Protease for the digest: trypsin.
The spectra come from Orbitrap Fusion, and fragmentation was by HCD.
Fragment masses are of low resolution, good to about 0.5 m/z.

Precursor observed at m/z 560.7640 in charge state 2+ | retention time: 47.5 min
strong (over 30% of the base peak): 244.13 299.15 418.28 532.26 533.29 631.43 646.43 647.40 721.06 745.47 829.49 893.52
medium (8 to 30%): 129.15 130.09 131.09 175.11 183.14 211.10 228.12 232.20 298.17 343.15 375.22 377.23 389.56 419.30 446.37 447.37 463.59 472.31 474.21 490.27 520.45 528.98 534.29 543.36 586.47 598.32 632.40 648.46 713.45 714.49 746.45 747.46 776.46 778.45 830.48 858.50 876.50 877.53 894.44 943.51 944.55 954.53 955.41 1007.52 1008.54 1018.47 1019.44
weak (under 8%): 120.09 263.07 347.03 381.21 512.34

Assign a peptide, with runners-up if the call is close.
1) LNDM(+15.99)VNWGR (very strong)

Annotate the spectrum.
175.11	y1
232.20	y2
418.28	y3
532.26	y4
631.43	y5
778.45	y6
893.52	y7
1007.52	y8
228.12	b2
343.15	b3
490.27	b4
211.10	b2-NH3
472.31	b4-H2O
419.30	y3+i
632.40	y5+i
894.44	y7+i
1008.54	y8+i